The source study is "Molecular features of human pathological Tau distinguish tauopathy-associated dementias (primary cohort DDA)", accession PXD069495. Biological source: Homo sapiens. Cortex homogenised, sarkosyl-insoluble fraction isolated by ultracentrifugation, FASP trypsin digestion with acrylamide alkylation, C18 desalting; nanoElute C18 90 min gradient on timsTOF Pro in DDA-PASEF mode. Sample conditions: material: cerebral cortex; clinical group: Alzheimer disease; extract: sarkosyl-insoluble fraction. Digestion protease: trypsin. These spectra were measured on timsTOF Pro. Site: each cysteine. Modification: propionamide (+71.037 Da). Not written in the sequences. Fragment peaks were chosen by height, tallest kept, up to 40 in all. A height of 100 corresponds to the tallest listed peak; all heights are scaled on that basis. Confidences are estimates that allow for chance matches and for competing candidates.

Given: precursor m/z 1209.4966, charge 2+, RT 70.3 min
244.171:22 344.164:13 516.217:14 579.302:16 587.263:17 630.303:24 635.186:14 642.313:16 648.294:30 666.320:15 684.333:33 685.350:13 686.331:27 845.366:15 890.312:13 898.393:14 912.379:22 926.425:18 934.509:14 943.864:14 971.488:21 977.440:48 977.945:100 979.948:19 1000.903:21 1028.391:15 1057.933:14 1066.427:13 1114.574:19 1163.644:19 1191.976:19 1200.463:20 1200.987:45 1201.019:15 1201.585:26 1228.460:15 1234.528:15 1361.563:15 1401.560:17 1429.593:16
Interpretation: (carb)-MLNNLTDCEDGDGGANPGDGNPK
Reliability: 35%
Ion assignments: 684.333 is y7, 926.425 is y10, 516.217 is b4, 845.366 is b7, 666.320 is y7-H2O, 1200.987 is parent-NH3²⁺